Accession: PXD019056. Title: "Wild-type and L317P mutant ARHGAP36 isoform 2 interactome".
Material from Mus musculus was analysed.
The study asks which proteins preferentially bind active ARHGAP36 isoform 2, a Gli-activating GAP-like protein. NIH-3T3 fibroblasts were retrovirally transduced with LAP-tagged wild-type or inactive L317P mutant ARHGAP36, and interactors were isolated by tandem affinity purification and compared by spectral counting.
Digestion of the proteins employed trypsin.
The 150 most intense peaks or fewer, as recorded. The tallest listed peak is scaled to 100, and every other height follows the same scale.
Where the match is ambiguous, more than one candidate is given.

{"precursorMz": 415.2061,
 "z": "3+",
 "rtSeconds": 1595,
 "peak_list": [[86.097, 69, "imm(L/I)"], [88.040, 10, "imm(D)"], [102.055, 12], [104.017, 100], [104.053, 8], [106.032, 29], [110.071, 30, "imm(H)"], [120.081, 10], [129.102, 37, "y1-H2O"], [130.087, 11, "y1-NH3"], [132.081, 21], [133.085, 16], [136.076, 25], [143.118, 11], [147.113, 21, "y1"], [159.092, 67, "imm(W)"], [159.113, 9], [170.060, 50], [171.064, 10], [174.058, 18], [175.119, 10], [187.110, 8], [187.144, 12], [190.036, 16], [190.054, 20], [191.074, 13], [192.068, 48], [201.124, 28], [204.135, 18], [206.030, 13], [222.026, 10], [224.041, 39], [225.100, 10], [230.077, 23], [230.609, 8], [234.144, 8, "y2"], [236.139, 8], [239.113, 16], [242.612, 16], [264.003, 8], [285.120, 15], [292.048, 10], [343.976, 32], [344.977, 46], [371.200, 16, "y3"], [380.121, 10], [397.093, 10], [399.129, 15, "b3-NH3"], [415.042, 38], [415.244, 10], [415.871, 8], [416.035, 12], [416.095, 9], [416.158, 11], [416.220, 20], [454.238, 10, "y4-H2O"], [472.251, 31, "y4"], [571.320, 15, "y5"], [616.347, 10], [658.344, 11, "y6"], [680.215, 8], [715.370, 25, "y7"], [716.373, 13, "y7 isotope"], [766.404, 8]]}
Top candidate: WNDIGSVTHSK (very high)
Modifications: none
Theoretical neutral mass: 1242.5993 Da
Precursor mass error: -2.3 ppm
Matched intensity: 30%
Bonds covered: 7 of 10
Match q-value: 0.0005
Organism: Mus musculus
Order not shown by the fragments: W1-I4